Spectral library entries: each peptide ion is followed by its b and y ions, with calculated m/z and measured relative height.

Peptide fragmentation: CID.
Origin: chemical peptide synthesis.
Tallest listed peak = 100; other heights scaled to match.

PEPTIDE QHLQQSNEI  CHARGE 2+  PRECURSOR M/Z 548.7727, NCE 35
483.225 | 100% [b8++]
635.326 | 17% [b5]
507.267 | 12% [b4]
836.401 | 11% [b7]
462.219 | 10% [y4]
590.278 | 9% [y5]
965.444 | 9% [b8]
722.358 | 7% [b6]
379.209 | 6% [b3]
418.704 | 5% [b7++]
375.187 | 4% [y3]
718.337 | 4% [y6]
261.145 | 3% [y2]
831.421 | 2% [y7]
266.125 | 2% [b2]
484.743 | 2% [y8++]
318.167 | 1% [b5++]
968.480 | 1% [y8]

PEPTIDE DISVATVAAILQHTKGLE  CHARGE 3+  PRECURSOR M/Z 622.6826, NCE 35
819.465 | 100% [y16++]
726.414 | 13% [y14++]
775.949 | 8% [y15++]
690.896 | 7% [y13++]
229.118 | 5% [b2]
590.838 | 3% [y11++]
640.372 | 2% [y12++]
555.319 | 2% [y10++]
316.150 | 1% [b3]
486.256 | 1% [b5]
519.801 | 1% [y9++]
587.304 | 1% [b6]
859.994 | 1% [b17++]
415.219 | 1% [b4]
547.309 | 1% [y5]
463.259 | 1% [y8++]
686.372 | 1% [b7]
757.409 | 1% [b8]
828.446 | 1% [b9]
406.717 | 1% [y7++]
812.426 | 1% [y7]
684.367 | 1% [y6]
446.261 | 1% [y4]
342.687 | 1% [y6++]
941.530 | 1% [b10]
318.166 | 1% [y3]
925.510 | 1% [y8]
774.941 | 1% [b15++]
261.145 | 1% [y2]
1054.614 | 1% [b11]

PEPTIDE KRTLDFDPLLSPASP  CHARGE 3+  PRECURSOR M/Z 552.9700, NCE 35
438.732 | 100% [b7++]
727.904 | 99% [b13++]
643.859 | 67% [b11++]
876.457 | 28% [b7]
203.103 | 26% [y2]
543.801 | 25% [b9++]
600.343 | 22% [b10++]
371.193 | 12% [y4]
487.259 | 11% [b8++]
499.335 | 9% [b4]
458.225 | 8% [y5]
307.685 | 6% [b5++]
614.362 | 5% [b5]
692.385 | 4% [b12++]
781.445 | 4% [y8]
684.393 | 3% [y7]
381.219 | 2% [b6++]
761.430 | 2% [b6]
571.309 | 2% [y6]
973.510 | 1% [b8]
274.140 | 1% [y3]
285.203 | 1% [b2]
386.251 | 1% [b3]
896.472 | 1% [y9]
1043.541 | 1% [y10]
250.171 | 1% [b4++]
193.629 | 1% [b3++]
1286.710 | 1% [b11]
1199.678 | 1% [b10]
1086.594 | 1% [b9]

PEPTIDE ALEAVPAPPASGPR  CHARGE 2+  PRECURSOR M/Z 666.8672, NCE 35
849.458 | 100% [y9]
484.277 | 51% [b5]
385.208 | 8% [b4]
681.368 | 4% [y7]
652.366 | 3% [b7]
314.171 | 2% [b3]
948.526 | 1% [y10]
581.329 | 1% [b6]
1019.563 | 1% [y11]
474.767 | 1% [y10++]
752.405 | 1% [y8]
425.233 | 1% [y9++]
1004.541 | 1% [b11]
631.349 | 1% [y13++]
329.193 | 1% [y3]
416.225 | 1% [y4]
917.509 | 1% [b10]
749.419 | 1% [b8]
510.285 | 1% [y11++]
1061.563 | 1% [b12]
487.262 | 1% [y5]
341.188 | 1% [y7++]
1158.615 | 1% [b13]
584.315 | 1% [y6]
272.172 | 1% [y2]
1148.606 | 1% [y12]

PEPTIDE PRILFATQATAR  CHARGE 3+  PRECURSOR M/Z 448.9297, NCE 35
418.241 | 100% [y4]
400.245 | 56% [b7++]
347.204 | 53% [y3]
546.299 | 49% [y5]
546.314 | 49% [y10++]
324.177 | 42% [y6++]
464.274 | 39% [b8++]
499.793 | 38% [b9++]
698.435 | 32% [b6]
349.721 | 18% [b6++]
480.329 | 18% [b4]
627.398 | 18% [b5]
273.653 | 15% [y5++]
799.482 | 12% [b7]
647.347 | 10% [y6]
246.156 | 9% [y2]
550.317 | 7% [b10++]
314.202 | 6% [b5++]
433.230 | 6% [y8++]
175.119 | 5% [y1]
359.696 | 5% [y7++]
367.245 | 3% [b3]
718.384 | 3% [y7]
585.835 | 3% [b11++]
254.161 | 3% [b2]
240.668 | 2% [b4++]
209.624 | 1% [y4++]
927.541 | 1% [b8]
624.365 | 1% [y11++]
489.772 | 1% [y9++]
865.453 | 1% [y8]
184.126 | 1% [b3++]
174.106 | 1% [y3++]
998.578 | 1% [b9]

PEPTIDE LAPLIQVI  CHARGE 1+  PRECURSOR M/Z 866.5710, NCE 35
682.450 | 100% [y6]
735.476 | 74% [b7]
636.408 | 38% [b6]
508.349 | 20% [b5]
395.265 | 6% [b4]
359.229 | 4% [y3]
472.313 | 3% [y4]
753.487 | 2% [y7]
585.397 | 1% [y5]
282.181 | 1% [b3]

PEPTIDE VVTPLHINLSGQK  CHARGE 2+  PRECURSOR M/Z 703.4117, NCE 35
553.819 | 100% [y10++]
604.343 | 95% [y11++]
1106.632 | 38% [y10]
896.495 | 20% [y8]
759.436 | 17% [y7]
448.751 | 16% [y8++]
646.352 | 15% [y6]
760.472 | 11% [b7]
1207.679 | 8% [y11]
647.388 | 8% [b6]
653.878 | 7% [y12++]
1009.579 | 6% [y9]
505.293 | 6% [y9++]
419.225 | 5% [y4]
300.192 | 5% [b3]
1259.711 | 5% [b12]
510.329 | 5% [b5]
987.599 | 4% [b9]
874.515 | 4% [b8]
532.309 | 3% [y5]
332.193 | 2% [y3]
1074.631 | 2% [b10]
566.330 | 2% [b11++]
630.359 | 2% [b12++]
1131.652 | 2% [b11]
199.144 | 1% [b2]
324.197 | 1% [b6++]
397.245 | 1% [b4]
275.171 | 1% [y2]
494.303 | 1% [b9++]
380.222 | 1% [y7++]
1306.748 | 1% [y12]

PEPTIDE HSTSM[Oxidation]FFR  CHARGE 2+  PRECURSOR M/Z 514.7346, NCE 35
804.371 | 100% [y6]
891.403 | 92% [y7]
225.098 | 47% [b2]
703.323 | 23% [y5]
207.093 | 18% [b4++]
469.256 | 11% [y3]
854.350 | 8% [b7]
175.119 | 6% [y1]
707.282 | 5% [b6]
322.187 | 4% [y2]
616.291 | 4% [y4]
560.213 | 3% [b5]
326.146 | 2% [b3]
413.178 | 2% [b4]
446.205 | 1% [y7++]
427.679 | 1% [b7++]
354.145 | 1% [b6++]
280.610 | 1% [b5++]
352.165 | 1% [y5++]

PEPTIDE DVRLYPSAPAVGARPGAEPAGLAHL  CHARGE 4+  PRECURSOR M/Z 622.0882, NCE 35
528.627 | 100% [y17+++]
658.857 | 54% [y14++]
659.350 | 54% [b20+++]
902.473 | 22% [b8]
792.436 | 21% [y17++]
585.319 | 16% [b11++]
708.391 | 15% [y15++]
904.476 | 12% [b18++]
535.785 | 10% [b10++]
613.667 | 8% [y20+++]
613.830 | 8% [b12++]
743.910 | 6% [y16++]
630.346 | 6% [y13++]
552.306 | 6% [y18+++]
339.700 | 6% [y7++]
340.198 | 6% [y3]
500.267 | 5% [b9++]
451.740 | 5% [b8++]
603.320 | 4% [b18+++]
647.351 | 3% [b5]
678.357 | 3% [b21+++]
678.393 | 3% [y7]
727.399 | 3% [b14++]
785.417 | 2% [b24+++]
594.828 | 2% [y12++]
831.436 | 2% [b7]
472.597 | 2% [y15+++]
516.777 | 2% [y11++]
1070.563 | 2% [b10]
416.222 | 1% [b7++]
510.303 | 1% [y5]
649.349 | 1% [b13++]
581.316 | 1% [y19+++]
581.341 | 1% [y6]
716.052 | 1% [b22+++]
453.282 | 1% [y4]
560.306 | 1% [b17+++]
757.750 | 1% [y23+++]
871.471 | 1% [y19++]
485.269 | 1% [b14+++]
827.955 | 1% [y18++]
484.288 | 1% [b4]
371.204 | 1% [b3]
739.731 | 1% [b23+++]
807.436 | 1% [y8]
804.436 | 1% [b16++]
775.926 | 1% [b15++]
1032.547 | 1% [y11]
668.022 | 1% [y21+++]
705.716 | 1% [y22+++]
269.161 | 1% [y2]
496.276 | 1% [y16+++]
790.773 | 1% [y24+++]
635.671 | 1% [b19+++]
468.251 | 1% [y10++]
227.145 | 1% [y4++]
215.103 | 1% [b2]
1001.529 | 1% [y21++]
372.706 | 1% [b6++]
1073.574 | 1% [b22++]
999.526 | 1% [b9]
404.222 | 1% [y8++]
919.997 | 1% [y20++]
420.567 | 1% [y13+++]
878.473 | 1% [y9]
324.179 | 1% [b5++]
935.495 | 1% [y10]
988.521 | 1% [b20++]
186.106 | 1% [b3++]
291.174 | 1% [y6++]
1058.071 | 1% [y22++]
1316.707 | 1% [y14]
1188.648 | 1% [y12]
1109.092 | 1% [b23++]

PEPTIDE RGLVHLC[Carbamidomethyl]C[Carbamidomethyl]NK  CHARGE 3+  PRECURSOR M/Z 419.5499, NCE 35
282.174 | 100% [b5++]
426.282 | 85% [b4]
694.301 | 68% [y5]
563.341 | 64% [b5]
581.217 | 63% [y4]
347.654 | 32% [y5++]
555.768 | 29% [b9++]
338.716 | 23% [b6++]
498.747 | 16% [b8++]
676.425 | 13% [b6]
327.214 | 9% [b3]
147.113 | 8% [y1]
550.771 | 5% [y9++]
261.156 | 3% [y2]
831.360 | 3% [y6]
836.456 | 2% [b7]
465.718 | 2% [y7++]
131.081 | 2% [y2++]
522.260 | 1% [y8++]
291.112 | 1% [y4++]
214.130 | 1% [b2]
211.097 | 1% [y3++]

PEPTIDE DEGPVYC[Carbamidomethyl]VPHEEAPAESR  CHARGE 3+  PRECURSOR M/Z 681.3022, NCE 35
899.415 | 100% [y16++]
772.844 | 67% [y13++]
870.904 | 45% [y15++]
691.312 | 27% [y12++]
561.762 | 27% [y10++]
822.378 | 21% [y14++]
661.283 | 12% [b6]
611.297 | 11% [y11++]
642.272 | 9% [b11++]
498.219 | 8% [b5]
245.077 | 6% [b2]
559.283 | 6% [y5]
1122.517 | 5% [y10]
890.878 | 4% [b16++]
513.236 | 4% [y9++]
920.382 | 4% [b8]
302.098 | 4% [b3]
630.321 | 4% [y6]
888.406 | 4% [y8]
262.151 | 3% [y2]
759.363 | 3% [y7]
826.357 | 3% [b15++]
821.313 | 3% [b7]
742.312 | 2% [b13++]
934.394 | 2% [b17++]
706.793 | 2% [b12++]
399.151 | 2% [b4]
462.231 | 1% [y4]
444.707 | 1% [y8++]
280.145 | 1% [y5++]
1025.465 | 1% [y9]
1283.536 | 1% [b11]
391.194 | 1% [y3]
1017.435 | 1% [b9]
380.185 | 1% [y7++]
1221.586 | 1% [y11]
577.750 | 1% [b10++]
1381.616 | 1% [y12]
1483.616 | 1% [b13]
1412.579 | 1% [b12]
1154.494 | 1% [b10]
196.100 | 1% [y3++]

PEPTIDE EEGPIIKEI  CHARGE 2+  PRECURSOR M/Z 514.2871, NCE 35
389.239 | 100% [y3]
502.324 | 45% [y4]
769.482 | 18% [y7]
639.335 | 12% [b6]
385.245 | 11% [y7++]
896.472 | 6% [b8]
448.740 | 6% [b8++]
356.734 | 5% [y6++]
259.092 | 5% [b2]
712.460 | 4% [y6]
261.145 | 4% [y2]
767.430 | 3% [b7]
615.408 | 3% [y5]
384.219 | 2% [b7++]
526.251 | 1% [b5]
316.114 | 1% [b3]
413.167 | 1% [b4]
898.524 | 1% [y8]
308.207 | 1% [y5++]

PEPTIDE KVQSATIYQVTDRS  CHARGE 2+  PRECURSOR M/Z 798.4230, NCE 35
868.416 | 100% [y7]
1082.548 | 80% [y9]
745.902 | 60% [b13++]
1240.617 | 58% [y11]
1368.675 | 39% [y12]
981.500 | 34% [y8]
1153.585 | 29% [y10]
728.430 | 28% [b7]
705.353 | 26% [y6]
478.226 | 23% [y4]
577.294 | 20% [y5]
577.296 | 20% [y10++]
1467.744 | 19% [y13]
514.298 | 15% [b5]
1334.695 | 14% [b12]
1118.620 | 14% [b10]
891.493 | 13% [b8]
262.151 | 10% [y2]
1019.552 | 8% [b9]
615.346 | 6% [b6]
356.229 | 6% [b3]
734.376 | 6% [y13++]
377.178 | 5% [y3]
684.841 | 4% [y12++]
1219.668 | 4% [b11]
443.261 | 3% [b4]
667.851 | 1% [b12++]
228.171 | 1% [b2]
510.280 | 1% [b9++]
610.338 | 1% [b11++]
491.254 | 1% [y8++]
446.250 | 1% [b8++]
541.777 | 1% [y9++]
1490.796 | 1% [b13]

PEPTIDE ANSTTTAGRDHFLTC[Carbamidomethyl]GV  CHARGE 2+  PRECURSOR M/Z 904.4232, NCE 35
1372.660 | 100% [b13]
1259.576 | 72% [b12]
817.373 | 71% [b15++]
1112.508 | 68% [b11]
1161.547 | 64% [y10]
860.422 | 59% [b9]
737.358 | 52% [b14++]
630.292 | 48% [b12++]
686.834 | 43% [b13++]
833.397 | 41% [y7]
845.884 | 41% [b16++]
868.905 | 38% [y16++]
975.449 | 37% [b10]
1232.584 | 32% [y11]
811.883 | 32% [y15++]
335.138 | 26% [y3]
436.186 | 24% [y4]
696.339 | 22% [y6]
549.270 | 22% [y5]
1333.632 | 20% [y12]
768.367 | 18% [y14++]
1434.679 | 14% [y13]
616.796 | 13% [y11++]
1473.708 | 10% [b14]
576.262 | 9% [b6]
556.758 | 9% [b11++]
948.424 | 8% [y8]
647.299 | 7% [b7]
667.320 | 7% [y12++]
488.228 | 7% [b10++]
704.321 | 5% [b8]
475.215 | 5% [b5]
374.167 | 4% [b4]
1104.526 | 3% [y9]
581.277 | 3% [y10++]
1535.727 | 3% [y14]